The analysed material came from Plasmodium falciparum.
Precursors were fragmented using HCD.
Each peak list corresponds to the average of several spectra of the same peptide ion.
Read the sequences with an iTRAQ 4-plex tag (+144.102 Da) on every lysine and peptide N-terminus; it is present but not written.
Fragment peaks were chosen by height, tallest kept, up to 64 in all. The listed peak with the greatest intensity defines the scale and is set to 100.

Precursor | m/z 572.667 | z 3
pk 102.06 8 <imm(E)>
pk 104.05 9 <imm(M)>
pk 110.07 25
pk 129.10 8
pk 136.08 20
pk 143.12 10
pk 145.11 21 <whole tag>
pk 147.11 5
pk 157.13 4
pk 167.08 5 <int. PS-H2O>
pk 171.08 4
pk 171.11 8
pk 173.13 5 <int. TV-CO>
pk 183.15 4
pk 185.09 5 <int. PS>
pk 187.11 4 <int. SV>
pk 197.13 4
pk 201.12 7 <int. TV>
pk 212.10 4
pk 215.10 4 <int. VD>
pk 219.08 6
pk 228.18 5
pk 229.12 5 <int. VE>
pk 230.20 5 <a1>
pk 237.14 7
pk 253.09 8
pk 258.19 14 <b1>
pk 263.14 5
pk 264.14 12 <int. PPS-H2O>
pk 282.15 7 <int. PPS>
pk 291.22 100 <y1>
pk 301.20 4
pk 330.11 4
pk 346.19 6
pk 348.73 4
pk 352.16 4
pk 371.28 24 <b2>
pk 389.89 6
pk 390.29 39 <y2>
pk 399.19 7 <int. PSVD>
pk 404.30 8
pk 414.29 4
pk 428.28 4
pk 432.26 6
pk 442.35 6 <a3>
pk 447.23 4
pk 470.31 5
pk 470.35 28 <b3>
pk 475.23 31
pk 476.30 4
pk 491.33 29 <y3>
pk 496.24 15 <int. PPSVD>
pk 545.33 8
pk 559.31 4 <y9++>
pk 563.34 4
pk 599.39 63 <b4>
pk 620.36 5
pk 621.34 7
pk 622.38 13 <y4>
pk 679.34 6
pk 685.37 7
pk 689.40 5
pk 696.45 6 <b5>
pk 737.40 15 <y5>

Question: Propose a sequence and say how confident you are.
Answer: ILVEPPSVDMTVK
Confidence: near certain, 99%

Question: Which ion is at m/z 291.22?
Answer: Assignment for m/z 291.22: y1, i.e. the last residue (K), charge 1+.

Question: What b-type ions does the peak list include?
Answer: b1, b2, b3, b4 and b5.

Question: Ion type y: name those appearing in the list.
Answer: y1, y2, y3, y4, y5 and y9.